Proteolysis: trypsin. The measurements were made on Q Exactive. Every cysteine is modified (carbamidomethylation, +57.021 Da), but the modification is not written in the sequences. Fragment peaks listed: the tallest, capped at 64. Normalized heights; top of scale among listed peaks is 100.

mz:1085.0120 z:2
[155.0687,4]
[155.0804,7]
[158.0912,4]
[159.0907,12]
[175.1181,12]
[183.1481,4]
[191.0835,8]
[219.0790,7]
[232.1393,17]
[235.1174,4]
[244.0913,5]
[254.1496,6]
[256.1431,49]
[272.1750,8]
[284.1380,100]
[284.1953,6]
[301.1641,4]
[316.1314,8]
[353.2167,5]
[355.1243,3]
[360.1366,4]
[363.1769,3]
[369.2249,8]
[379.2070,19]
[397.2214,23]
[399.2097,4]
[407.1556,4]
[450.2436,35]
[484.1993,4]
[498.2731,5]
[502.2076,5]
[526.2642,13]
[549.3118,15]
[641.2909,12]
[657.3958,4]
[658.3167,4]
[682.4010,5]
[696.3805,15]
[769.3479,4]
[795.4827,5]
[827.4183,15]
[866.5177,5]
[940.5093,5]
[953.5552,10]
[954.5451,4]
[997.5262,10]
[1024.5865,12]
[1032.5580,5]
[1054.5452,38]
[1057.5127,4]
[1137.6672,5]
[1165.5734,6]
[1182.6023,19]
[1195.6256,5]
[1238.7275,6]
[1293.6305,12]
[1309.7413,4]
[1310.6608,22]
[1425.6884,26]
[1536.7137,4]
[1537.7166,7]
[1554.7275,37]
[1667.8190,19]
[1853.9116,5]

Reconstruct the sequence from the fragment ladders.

The precursor at m/z 1085.0120 with charge 2+ has a neutral mass of 2168.009 Da.

In the y series, reading runs from the C-terminus and begins at water plus a proton (19.018):
y1 175.1181: +156.1003 = R
y2 232.1393: +57.0212 = G
y3 379.2070: +147.0677 = F
y4 450.2436: +71.0366 = A
y5 549.3118: +99.0682 = V
y6 696.3805: +147.0687 = F
y7 827.4183: +131.0378 = M
y8 940.5093: +113.0910 = L/I
y9 997.5262: +57.0169 = G
y10 1054.5452: +57.0190 = G
y11 1182.6023: +128.0571 = Q
y12 1310.6608: +128.0585 = Q
y13 1425.6884: +115.0276 = D
y14 1554.7275: +129.0391 = E
y15 1667.8190: +113.0915 = L/I
Gap from the last y ion to MH+: 501.20 = an unresolved gap

b ladder (N-terminus first), start = proton (1.007):
b2 219.0790: +218.0717 = perhaps A + M(+15.99), or M + S (order unknown)
b3 316.1314: +97.0524 = P
b4 502.2076: +186.0762 = W

These singly charged ions give only part of the sequence: [218.0717]PWLEDQQGGLMFVAFGR. I and L are not distinguished.

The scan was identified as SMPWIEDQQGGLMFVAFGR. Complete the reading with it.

SM accounts for the 218.0717 gap (calc. 218.073).
Calculated mass 2168.018 Da; observed 2168.009 Da.

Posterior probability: 0.99
Fragment ions: 158.09 (y1-NH3) | 159.09 (imm W) | 175.12 (y1) | 191.08 (a2) | 219.08 (b2) | 232.14 (y2) | 244.09 (int DQ) | 256.14 (int PW-CO) | 284.14 (int PW) | 316.13 (b3) | 379.21 (y3) | 397.22 (int PWI) | 450.24 (y4) | 484.20 (b4-H2O) | 502.21 (b4) | 526.26 (int PWIE) | 549.31 (y5) | 641.29 (int PWIED) | 696.38 (y6) | 769.35 (y14-NH3^2+) | 827.42 (y7) | 940.51 (y8) | 997.53 (y9) | 1054.55 (y10) | 1165.57 (y11-NH3) | 1182.60 (y11) | 1293.63 (y12-NH3) | 1310.66 (y12) | 1425.69 (y13) | 1536.71 (y14-H2O) | 1537.72 (y14-NH3) | 1554.73 (y14) | 1667.82 (y15)